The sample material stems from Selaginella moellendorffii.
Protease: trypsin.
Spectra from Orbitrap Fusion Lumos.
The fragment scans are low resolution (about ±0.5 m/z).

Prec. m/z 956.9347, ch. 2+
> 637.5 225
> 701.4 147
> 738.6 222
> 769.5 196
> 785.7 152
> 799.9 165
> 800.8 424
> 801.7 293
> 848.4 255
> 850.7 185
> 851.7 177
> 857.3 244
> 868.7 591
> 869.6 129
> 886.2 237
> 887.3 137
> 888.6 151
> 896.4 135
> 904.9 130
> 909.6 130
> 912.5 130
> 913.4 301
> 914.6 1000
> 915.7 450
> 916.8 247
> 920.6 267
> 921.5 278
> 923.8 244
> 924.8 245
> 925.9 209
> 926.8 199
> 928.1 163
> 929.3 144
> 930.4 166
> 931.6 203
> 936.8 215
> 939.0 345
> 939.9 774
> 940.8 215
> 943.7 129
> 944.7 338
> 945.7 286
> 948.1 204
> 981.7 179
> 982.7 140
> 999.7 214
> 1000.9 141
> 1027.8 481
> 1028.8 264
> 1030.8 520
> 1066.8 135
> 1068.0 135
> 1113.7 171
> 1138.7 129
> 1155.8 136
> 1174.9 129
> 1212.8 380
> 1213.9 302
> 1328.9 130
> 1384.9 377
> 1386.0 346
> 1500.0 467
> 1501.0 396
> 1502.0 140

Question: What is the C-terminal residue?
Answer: Lysine (K)

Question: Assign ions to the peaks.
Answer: y5 637.5, y6 800.8, y7 914.6, y8 1027.8, y9 1155.8, y10 1212.8, y12 1384.9, y13 1500.0, y15^2 857.3, b7 701.4, b10 999.7, b11 1113.7, b10-H2O 981.7, prec-H2O^2 948.1, y7 M+1 915.7, y8 M+1 1028.8, y10 M+1 1213.9, y12 M+1 1386.0, y13 M+1 1501.0

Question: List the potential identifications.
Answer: EANVDGDGQINYEDFVK
ID confidence: 99%
Other possibilities: none close

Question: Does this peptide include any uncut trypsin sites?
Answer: None.

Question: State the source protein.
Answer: EF-hand domain-containing protein (SELMODRAFT_107557, D8S2X6), residues 128 to 144.